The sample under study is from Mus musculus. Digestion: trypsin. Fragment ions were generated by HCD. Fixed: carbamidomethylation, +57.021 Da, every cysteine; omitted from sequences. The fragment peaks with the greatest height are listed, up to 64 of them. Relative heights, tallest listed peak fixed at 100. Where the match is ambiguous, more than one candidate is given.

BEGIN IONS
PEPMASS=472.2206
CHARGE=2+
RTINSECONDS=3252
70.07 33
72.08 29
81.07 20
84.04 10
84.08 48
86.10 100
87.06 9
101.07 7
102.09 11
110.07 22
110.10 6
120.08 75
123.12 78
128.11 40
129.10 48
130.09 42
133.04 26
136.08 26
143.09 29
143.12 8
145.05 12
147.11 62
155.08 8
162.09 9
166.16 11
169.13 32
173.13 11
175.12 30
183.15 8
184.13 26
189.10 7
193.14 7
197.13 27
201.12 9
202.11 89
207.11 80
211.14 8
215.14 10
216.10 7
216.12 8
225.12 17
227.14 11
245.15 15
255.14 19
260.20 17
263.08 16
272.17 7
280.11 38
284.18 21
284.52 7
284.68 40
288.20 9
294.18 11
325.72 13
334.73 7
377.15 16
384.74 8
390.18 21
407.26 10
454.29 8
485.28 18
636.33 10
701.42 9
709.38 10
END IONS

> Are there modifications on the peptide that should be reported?
No, none.

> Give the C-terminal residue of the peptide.
Lysine (K)

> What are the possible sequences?
CFNDFIK
ID confidence: almost certain, 98%

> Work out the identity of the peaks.
84.08 [K-NH3 immonium], 86.10 [L/I immonium], 87.06 [N immonium], 120.08 [F immonium], 129.10 [y1-H2O], 130.09 [y1-NH3], 133.04 [a1], 147.11 [y1], 260.20 [y2], 280.11 [a2], 377.15 [internal FND], 407.26 [y3], 636.33 [y5]

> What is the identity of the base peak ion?
At m/z 86.10 the ion is L/I immonium, which denotes the immonium ion of leucine or isoleucine.

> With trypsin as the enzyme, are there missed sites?
None.